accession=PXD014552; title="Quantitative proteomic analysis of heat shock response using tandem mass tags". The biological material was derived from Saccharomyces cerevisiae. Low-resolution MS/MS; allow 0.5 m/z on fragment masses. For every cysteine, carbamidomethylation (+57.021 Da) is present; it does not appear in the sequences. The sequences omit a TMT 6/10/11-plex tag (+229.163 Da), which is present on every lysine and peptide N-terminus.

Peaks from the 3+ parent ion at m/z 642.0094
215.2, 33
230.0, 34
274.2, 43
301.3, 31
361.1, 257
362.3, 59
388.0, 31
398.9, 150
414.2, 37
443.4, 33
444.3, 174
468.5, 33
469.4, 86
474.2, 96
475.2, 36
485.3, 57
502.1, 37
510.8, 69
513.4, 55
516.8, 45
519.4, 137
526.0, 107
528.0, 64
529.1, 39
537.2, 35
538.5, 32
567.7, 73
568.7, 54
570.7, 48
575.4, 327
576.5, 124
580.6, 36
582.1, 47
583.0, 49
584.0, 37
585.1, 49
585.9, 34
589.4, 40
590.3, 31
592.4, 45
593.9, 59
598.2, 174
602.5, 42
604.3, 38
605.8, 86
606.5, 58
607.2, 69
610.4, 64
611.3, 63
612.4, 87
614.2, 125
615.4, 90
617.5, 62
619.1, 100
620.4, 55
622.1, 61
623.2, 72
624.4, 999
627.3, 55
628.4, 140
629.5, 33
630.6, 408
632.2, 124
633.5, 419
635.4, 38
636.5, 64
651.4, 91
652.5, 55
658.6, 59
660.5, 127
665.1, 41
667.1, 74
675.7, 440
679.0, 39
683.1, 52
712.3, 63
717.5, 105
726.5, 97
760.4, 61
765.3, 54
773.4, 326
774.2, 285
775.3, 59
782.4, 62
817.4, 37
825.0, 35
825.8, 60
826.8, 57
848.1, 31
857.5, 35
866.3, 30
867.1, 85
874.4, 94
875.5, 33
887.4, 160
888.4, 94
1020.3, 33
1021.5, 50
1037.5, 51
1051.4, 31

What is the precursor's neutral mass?
A neutral mass of 1923.006 Da follows from (m/z − 1.00728) × 3.

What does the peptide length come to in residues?
Its length is 15 residues.

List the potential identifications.
AALECIYNNATLSVR
Probability: 0.99

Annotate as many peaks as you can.
  675.7 b(10)++
  630.6 b(9)-H2O++
  575.4 y(5)
  773.4 b(12)-H2O++
  361.1 y(3)
  444.3 b(6)++
  887.4 b(6)
  628.4 y(6)-H2O
  519.4 y(9)++
  614.2 b(4)
  576.5 y(5) M+1
  526.0 b(7)++
  474.2 y(4)
  888.4 b(6) M+1
  874.4 y(8)
  760.4 y(7)
  485.3 b(3)
  1037.5 y(9)
  274.2 y(2)
  475.2 y(4) M+1
  629.5 y(6)-H2O M+1